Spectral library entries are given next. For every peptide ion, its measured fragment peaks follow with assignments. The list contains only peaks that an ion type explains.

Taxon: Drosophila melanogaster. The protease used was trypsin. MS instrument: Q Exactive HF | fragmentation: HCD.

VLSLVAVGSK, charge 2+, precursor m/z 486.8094
72.081 ... 61 [imm V]
84.081 ... 5 [imm K-NH3]
86.097 ... 100 [imm L/I]
129.102 ... 7 [y1-H2O]
130.087 ... 4 [y1-NH3]
147.113 ... 8 [y1]
173.129 ... 7 [internal LS-CO]
183.113 ... 7 [internal LS-H2O]
185.165 ... 93 [a2]
201.124 ... 24 [internal LS]
213.160 ... 31 [b2]
282.182 ... 7 [b3-H2O]
291.166 ... 17 [y3]
300.192 ... 13 [b3]
371.229 ... 14 [internal SLVA]
390.236 ... 14 [y4]
461.273 ... 21 [y5]
560.341 ... 24 [y6]
673.424 ... 10 [y7]
742.449 ... 3 [y8-H2O]
760.457 ... 80 [y8]
873.541 ... 9 [y9]
Est. probability: 99%